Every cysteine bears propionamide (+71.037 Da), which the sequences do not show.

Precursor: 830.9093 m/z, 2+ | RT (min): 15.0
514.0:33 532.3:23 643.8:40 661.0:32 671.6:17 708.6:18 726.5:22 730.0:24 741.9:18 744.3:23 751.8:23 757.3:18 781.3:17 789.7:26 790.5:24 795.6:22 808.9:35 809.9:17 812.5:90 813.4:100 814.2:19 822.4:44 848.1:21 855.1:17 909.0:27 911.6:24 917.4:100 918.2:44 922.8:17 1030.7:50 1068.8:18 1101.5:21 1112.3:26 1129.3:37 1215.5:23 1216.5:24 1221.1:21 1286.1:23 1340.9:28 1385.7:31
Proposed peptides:
1. GTSEANAIKQEQQEK	very high, 99%
Elemental formula: C67H113N21O28; Explained intensity: 39%; Observed mass: 1659.804 Da; Order not shown by the fragments: G1-T2, K9-Q10, E14-K15
Assignments: 917.4 -> y7, 1030.7 -> y8, 918.2 -> y7 isotope, 643.8 -> y11(2+), 1129.3 -> b11, 661.0 -> y5, 1385.7 -> b13, 744.3 -> b8, 532.3 -> y4, 751.8 -> y13(2+), 1215.5 -> y10, 726.5 -> b8-H2O, 1101.5 -> y9, 708.6 -> y12(2+)

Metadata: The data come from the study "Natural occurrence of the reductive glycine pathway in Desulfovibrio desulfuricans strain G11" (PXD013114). Biological source: Desulfovibrio falkowii. The protease here was trypsin. The fragmentation method was CID, and the measurements were made on LTQ Orbitrap. MS2 resolution: low (0.5 m/z tolerance).